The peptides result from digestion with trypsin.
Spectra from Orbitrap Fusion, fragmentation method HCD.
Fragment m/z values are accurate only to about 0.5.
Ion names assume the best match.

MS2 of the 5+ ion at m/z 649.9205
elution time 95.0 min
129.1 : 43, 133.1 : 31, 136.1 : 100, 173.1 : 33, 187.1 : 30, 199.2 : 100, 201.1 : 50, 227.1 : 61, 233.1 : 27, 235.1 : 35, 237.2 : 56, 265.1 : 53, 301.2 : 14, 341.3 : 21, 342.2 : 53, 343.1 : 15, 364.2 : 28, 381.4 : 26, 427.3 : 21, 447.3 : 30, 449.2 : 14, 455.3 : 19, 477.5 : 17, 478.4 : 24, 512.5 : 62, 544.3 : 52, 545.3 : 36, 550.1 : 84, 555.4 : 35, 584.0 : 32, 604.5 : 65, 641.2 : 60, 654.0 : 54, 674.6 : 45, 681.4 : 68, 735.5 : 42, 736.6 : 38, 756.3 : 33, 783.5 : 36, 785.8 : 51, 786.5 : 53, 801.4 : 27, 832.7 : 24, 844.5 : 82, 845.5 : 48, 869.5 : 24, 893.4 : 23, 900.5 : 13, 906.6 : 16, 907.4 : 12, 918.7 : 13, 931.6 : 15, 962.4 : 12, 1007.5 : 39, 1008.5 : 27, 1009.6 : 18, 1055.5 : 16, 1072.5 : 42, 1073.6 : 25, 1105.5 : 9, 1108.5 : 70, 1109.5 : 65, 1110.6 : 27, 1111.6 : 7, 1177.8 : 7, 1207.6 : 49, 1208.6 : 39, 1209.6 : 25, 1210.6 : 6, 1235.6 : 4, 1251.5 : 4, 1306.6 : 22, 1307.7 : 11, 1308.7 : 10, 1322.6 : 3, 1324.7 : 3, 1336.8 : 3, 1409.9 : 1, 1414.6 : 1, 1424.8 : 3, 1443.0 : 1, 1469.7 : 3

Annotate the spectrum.
381.4 (y3 +FSK), 544.3 (y4 +Y), 681.4 (y5 +H), 341.3 (y5²⁺), 844.5 (y6 +Y), 1007.5 (y7 +Y), 1108.5 (y8 +T), 1207.6 (y9 +V), 604.5 (y9²⁺), 1306.6 (y10 +V), 654.0 (y10²⁺), 1469.7 (y11 +Y), 735.5 (y11²⁺), 227.1 (b2 +PE), 342.2 (b3 +D), 455.3 (b4 +I), 641.2 (b6 +SV), 756.3 (b7 +D), 893.4 (b8 +H), 447.3 (b8²⁺), 1105.5 (b10 +PD), 129.1 (y1-H2O), 364.2 (y3-NH3), 199.2 (a2), 427.3 (a4), 962.4 (a9), 136.1 (Imm-Y), 845.5 (y6 M+1), 1008.5 (y7 M+1), 1208.6 (y9 M+1), 1307.7 (y10 M+1)

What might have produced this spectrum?
PEDISVDHPDEKSIITYVVTYYHYFSK
Match probability: 99%
Competing matches: none

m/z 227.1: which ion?
That peak, m/z 227.1, is b2: the first 2 residues (PE), charge 1+.

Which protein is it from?
Spectrin beta chain, non-erythrocytic 1 (Sptbn1, Q62261), residues 253 to 279.

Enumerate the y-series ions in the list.
y3, y4, y5, y6, y7, y8, y9, y10 and y11.

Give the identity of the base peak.
mz=199.2; ion=a2; description=the first 2 residues (PE), charge 1+, minus CO